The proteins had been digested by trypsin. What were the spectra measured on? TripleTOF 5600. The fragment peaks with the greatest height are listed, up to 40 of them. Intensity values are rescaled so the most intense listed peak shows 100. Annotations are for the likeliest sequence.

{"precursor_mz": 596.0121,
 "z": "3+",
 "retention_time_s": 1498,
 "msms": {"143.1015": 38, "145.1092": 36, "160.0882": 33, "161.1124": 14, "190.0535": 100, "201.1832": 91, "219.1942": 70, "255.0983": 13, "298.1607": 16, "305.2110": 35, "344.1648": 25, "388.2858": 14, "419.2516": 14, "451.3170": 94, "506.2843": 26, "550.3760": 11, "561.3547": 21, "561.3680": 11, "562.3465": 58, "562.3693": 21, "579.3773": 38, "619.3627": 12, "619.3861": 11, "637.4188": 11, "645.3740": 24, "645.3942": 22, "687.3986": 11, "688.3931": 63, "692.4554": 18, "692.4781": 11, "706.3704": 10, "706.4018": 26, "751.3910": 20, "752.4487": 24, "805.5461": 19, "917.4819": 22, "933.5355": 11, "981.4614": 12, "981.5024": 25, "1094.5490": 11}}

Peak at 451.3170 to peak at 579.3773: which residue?
The interval measures 128.0603 and matches glutamine (Q), residue mass 128.0586.

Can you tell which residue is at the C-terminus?
K, lysine.

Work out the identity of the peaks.
190.05 = b1; 255.10 = b2-CH4SO; 305.21 = cleaved tag; 451.32 = y1; 561.37 = y2-H2O; 562.35 = y2-NH3; 579.38 = y2; 687.40 = b3-CH4SO; 692.46 = y3; 751.39 = b3; 805.55 = y4; 917.48 = b5-CH4SO; 981.50 = b5; 1094.55 = b6

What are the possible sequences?
(ac)-M(ox)EK(itraq8)TELIQK(itraq8)
How sure: confident, 99%

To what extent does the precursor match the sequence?
We calculate m/z 596.0129, so the error is -1.3 ppm.

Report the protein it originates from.
14-3-3 protein theta (Ywhaq, P68254), residues 1 to 9.

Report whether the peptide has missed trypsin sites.
After K3; 1 in total.